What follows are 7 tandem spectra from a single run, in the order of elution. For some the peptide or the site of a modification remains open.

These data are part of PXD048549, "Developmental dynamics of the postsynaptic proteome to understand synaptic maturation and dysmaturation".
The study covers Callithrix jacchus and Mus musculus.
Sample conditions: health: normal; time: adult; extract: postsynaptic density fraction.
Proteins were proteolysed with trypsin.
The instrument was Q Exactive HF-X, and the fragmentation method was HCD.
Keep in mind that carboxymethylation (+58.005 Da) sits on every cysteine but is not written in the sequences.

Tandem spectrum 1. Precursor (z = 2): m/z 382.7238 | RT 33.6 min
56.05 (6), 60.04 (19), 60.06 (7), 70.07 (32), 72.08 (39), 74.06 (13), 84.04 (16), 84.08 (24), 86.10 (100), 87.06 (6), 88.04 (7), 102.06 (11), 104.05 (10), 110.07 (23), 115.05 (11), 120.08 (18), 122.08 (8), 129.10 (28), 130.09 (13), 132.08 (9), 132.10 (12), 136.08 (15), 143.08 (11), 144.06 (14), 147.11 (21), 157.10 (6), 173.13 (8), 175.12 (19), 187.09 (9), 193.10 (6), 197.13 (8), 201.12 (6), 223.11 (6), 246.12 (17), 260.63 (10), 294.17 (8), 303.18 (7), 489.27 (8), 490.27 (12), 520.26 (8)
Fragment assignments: none
Best hit: no confident match

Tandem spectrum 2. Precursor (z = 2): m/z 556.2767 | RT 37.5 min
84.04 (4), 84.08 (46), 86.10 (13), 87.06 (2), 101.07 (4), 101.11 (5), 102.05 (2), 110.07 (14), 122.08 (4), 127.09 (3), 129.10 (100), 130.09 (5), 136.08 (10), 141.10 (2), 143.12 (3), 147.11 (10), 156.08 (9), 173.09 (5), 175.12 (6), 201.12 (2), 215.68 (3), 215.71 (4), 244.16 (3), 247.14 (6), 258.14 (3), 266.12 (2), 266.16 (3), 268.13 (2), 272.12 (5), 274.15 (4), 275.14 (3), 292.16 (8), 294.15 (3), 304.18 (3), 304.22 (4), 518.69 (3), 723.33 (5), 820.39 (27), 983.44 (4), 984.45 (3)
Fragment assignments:
mz,ion
84.08,immonium K-NH3
86.10,immonium L/I
87.06,immonium N
101.11,a1
129.10,y1-H2O
130.09,y1-NH3
136.08,immonium Y
147.11,y1
274.15,b2-H2O
275.14,b2-NH3
292.16,b2
723.33,y6
820.39,y7
983.44,y8
Best hit: KYPTCNSLK
Reliability: fairly high
Mods: only the fixed ones
Error: +0.8 ppm
Explained intensity: 69%
Protein: Receptor-type tyrosine-protein phosphatase zeta (PTPRZ1, A0A8I4A2K4)
Location: 52-60
Residues the ladder does not order: T4-L8

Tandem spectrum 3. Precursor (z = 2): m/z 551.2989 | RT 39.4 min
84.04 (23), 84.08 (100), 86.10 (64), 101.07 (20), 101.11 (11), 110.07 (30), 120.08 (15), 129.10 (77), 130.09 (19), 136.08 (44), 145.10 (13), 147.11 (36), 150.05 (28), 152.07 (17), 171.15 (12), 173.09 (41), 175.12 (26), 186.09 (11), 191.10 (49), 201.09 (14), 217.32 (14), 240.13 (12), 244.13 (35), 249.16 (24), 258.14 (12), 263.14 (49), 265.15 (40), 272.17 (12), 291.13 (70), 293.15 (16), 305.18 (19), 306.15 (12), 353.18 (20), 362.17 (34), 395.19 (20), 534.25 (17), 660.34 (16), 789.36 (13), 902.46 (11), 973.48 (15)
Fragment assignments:
mz,ion
84.04,immonium E-H2O
84.08,immonium K-NH3
86.10,immonium L/I
101.07,immonium Q
101.11,a1
175.12,y1
395.19,y6²⁺
660.34,y5
789.36,y6
902.46,y7
973.48,y8
Best hit: KALELDQER
Reliability: fairly high
Mods: none
Error: +0.6 ppm
Explained intensity: 29%
Residues the ladder does not order: L5-E8

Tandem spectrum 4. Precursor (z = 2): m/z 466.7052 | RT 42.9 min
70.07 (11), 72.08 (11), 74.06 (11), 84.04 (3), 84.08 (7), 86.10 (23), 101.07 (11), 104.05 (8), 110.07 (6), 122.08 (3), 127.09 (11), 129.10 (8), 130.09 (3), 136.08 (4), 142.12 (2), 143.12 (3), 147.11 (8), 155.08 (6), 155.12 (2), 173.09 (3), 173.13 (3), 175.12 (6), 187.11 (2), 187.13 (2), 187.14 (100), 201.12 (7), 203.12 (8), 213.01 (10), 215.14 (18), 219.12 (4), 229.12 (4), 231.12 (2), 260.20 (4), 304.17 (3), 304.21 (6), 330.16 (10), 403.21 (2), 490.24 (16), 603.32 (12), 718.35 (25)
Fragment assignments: none
Best hit: none found
Part of the spectrum fits: TLDISNNR/2 at m/z 466.74, with y1 175.12, b2 215.14, b3 330.16, y3 403.21, y4 490.24, y5 603.32, y6 718.35

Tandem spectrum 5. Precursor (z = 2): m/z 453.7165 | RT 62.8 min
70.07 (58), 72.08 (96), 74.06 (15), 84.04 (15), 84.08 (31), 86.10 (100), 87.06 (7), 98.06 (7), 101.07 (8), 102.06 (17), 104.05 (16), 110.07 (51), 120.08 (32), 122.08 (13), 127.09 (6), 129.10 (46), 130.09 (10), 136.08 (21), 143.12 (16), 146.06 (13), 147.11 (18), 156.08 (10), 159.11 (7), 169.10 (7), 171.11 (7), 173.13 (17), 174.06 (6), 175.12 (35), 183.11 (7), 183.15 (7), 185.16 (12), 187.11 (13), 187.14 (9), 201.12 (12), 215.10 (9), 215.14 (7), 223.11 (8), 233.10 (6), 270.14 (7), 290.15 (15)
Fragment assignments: none
Best hit: not identified

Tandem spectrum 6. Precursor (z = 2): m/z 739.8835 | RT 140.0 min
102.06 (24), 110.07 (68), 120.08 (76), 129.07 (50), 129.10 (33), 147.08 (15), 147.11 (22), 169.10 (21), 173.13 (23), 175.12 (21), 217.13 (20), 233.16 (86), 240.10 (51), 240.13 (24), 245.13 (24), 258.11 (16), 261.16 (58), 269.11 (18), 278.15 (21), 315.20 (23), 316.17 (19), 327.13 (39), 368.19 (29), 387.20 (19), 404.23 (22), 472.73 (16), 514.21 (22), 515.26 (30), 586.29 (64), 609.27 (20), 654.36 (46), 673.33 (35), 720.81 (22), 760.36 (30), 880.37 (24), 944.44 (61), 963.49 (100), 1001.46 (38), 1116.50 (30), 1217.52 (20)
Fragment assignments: none
Best hit: no reliable match
Part of the spectrum fits: FPAAQPPDPNQPAK/2 at m/z 739.38, with y1 147.11, b2 245.13, y3 315.20, b3 316.17, b4 387.20, b5 515.26, y6 654.36, y9 963.49

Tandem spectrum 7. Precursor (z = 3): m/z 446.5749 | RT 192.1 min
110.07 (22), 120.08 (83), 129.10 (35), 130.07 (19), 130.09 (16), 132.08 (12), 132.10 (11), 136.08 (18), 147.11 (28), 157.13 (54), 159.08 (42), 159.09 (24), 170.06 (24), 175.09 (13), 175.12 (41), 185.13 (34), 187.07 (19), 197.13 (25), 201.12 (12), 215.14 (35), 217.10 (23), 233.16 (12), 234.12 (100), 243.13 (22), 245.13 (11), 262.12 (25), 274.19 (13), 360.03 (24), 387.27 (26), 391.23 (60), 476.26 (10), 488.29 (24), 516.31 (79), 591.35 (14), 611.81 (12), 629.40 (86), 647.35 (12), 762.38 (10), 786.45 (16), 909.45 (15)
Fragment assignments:
mz,ion
110.07,immonium H
129.10,y1-H2O
130.09,y1-NH3
147.11,y1
215.14,a2
243.13,b2
391.23,y3
488.29,y4
Best hit: ELVEELHPLMK
Reliability: low